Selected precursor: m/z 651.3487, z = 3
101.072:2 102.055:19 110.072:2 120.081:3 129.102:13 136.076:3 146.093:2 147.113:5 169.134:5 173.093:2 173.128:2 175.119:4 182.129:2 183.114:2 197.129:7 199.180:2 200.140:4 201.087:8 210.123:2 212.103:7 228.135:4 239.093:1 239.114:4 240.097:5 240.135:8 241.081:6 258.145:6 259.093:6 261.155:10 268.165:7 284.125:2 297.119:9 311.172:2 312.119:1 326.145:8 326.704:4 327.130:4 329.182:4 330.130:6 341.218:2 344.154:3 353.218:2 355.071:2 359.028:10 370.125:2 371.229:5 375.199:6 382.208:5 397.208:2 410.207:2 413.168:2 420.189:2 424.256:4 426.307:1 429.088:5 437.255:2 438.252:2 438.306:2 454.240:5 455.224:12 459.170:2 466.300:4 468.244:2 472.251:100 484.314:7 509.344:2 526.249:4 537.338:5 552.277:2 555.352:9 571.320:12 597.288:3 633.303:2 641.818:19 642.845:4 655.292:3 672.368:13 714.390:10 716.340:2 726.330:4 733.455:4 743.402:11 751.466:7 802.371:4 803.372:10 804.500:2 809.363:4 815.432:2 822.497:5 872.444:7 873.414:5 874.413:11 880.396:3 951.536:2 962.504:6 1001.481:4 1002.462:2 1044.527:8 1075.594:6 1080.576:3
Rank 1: EKLIAPVAEEEATVPNNK
Match confidence: 0.99
Molecular formula: C85H142N22O30
Error: -1.0 ppm
Bonds covered: 16 of 17
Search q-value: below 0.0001
Protein's organism: Homo sapiens
Observed mass: 1951.024 Da
Peak labels: y1 = 147.113 | y2 = 261.155 | y3 = 375.199 | y4 = 472.251 | y5 = 571.320 | y6 = 672.368 | y7 = 743.402 | y8 = 872.444 | y9 = 1001.481 | b2 = 258.145 | b3 = 371.229 | b4 = 484.314 | b5 = 555.352 | b6++ = 326.704 | b7 = 751.466 | b8 = 822.497 | y1-H2O = 129.102 | y4-H2O = 454.240 | y4-NH3 = 455.224 | y12-H2O++ = 641.818 | b2-H2O = 240.135 | b3-H2O = 353.218 | b4-H2O = 466.300 | b5-H2O = 537.338 | b7-H2O = 733.455 | b8-H2O = 804.500 | a1 = 102.055 | int(PV-CO) = 169.134 | int(AT) = 173.093 | int(PV) = 197.129 | int(AE) = 201.087 | int(PN) = 212.103 | int(EE-H2O) = 241.081 | int(EE) = 259.093 | int(APV) = 268.165 | int(VPN) = 311.172 | int(AEE-H2O) = 312.119 | int(PNN) = 326.145 | int(AEE) = 330.130 | int(PVAE) = 397.208 | int(KLIA) = 426.307 | int(AEEE) = 459.170 | int(PVAEE) = 526.249 | int(PVAEEE) = 655.292

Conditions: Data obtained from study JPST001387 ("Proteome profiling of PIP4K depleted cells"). This sample is of Homo sapiens origin. Recorded for this sample: strain: U2OS; material: cells. The proteins had been digested by trypsin. The spectra were recorded on Q Exactive.